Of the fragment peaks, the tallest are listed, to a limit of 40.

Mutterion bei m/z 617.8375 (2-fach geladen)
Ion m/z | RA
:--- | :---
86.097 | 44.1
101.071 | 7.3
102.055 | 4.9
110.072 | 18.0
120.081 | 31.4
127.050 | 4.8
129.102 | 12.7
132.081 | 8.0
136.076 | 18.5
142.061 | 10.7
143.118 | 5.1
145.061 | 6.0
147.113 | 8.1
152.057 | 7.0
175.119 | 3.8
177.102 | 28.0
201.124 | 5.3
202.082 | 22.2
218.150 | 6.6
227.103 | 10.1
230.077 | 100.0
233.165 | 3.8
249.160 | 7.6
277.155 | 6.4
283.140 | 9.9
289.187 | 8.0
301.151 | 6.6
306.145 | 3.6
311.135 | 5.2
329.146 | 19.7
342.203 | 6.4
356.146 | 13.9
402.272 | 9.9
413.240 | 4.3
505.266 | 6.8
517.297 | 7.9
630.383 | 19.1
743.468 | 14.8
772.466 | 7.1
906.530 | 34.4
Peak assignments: y1 (147.113); y2 (218.150); y3 (289.187); y4 (402.272); y5 (517.297); y6 (630.383); y7 (743.468); y8 (906.530); b2 (230.077); b3 (329.146); y1-H2O (129.102); y2-NH3 (201.124); b3-H2O (311.135); a1 (145.061); a2 (202.082); a3 (301.151); int YI-CO (249.160); int YI (277.155); int ILD (342.203); int LDLA (413.240); int YILD (505.266); L/I immonium (86.097); Y immonium (136.076)
Proposed sequence: (cam)-DGVYILDLAAK (70%)

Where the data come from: Organism(s): Mus musculus. Digest: trypsin. Measurements were performed with timsTOF as the instrument. Fragment peaks have been charge-reduced to 1+ wherever their charge could be determined.